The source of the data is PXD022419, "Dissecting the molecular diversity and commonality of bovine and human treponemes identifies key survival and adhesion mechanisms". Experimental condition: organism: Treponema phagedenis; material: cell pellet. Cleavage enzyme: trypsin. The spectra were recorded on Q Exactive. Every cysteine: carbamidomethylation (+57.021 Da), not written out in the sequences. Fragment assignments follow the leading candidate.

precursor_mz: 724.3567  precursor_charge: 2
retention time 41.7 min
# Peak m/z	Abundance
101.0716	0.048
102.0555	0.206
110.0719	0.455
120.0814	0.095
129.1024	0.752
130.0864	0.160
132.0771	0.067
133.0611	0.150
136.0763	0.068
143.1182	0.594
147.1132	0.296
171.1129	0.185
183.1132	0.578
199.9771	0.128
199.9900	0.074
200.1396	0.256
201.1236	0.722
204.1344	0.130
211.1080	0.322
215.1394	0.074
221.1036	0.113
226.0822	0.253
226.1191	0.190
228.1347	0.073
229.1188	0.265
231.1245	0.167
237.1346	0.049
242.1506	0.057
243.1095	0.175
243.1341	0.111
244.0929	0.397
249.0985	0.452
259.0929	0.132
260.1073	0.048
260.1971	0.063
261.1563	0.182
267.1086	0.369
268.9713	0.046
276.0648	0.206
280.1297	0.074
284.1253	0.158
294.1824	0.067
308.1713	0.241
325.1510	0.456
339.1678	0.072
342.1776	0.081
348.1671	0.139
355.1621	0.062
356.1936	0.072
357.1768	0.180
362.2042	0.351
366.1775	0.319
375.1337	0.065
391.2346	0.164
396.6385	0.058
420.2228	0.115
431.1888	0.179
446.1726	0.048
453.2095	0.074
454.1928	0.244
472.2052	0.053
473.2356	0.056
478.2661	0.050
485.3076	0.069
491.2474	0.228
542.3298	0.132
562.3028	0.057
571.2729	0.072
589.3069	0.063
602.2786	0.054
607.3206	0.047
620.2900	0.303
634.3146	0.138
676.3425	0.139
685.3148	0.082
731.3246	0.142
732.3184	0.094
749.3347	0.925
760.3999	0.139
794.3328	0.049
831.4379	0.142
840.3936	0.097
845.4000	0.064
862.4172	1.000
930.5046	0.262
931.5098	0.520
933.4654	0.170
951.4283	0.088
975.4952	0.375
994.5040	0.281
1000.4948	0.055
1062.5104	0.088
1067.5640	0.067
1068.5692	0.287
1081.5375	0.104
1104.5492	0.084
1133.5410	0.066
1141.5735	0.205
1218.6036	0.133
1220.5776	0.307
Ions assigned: 102.0555 (immonium E); 200.1396 (a2); 211.1080 (b2-NH3); 228.1347 (b2); 420.2228 (y4); 602.2786 (y12-NH3++); 634.3146 (y6); 731.3246 (y7-H2O); 732.3184 (y7-NH3); 749.3347 (y7); 845.4000 (y8-NH3); 862.4172 (y8); 933.4654 (y9); 1062.5104 (y10); 1133.5410 (y11); 1220.5776 (y12)
Proposed sequence: NLSAEAIDVDSGTR (near certain, 99%)
Theoretical neutral mass: 1446.6951 Da
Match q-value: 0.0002
From protein: Hsp70 family protein (FUT82_10925, A0A0B7GT10)
Protein positions: 85-98
Observed mass: 1446.699 Da
Residues the ladder does not order: N1-L2, V9-D10, S11-R14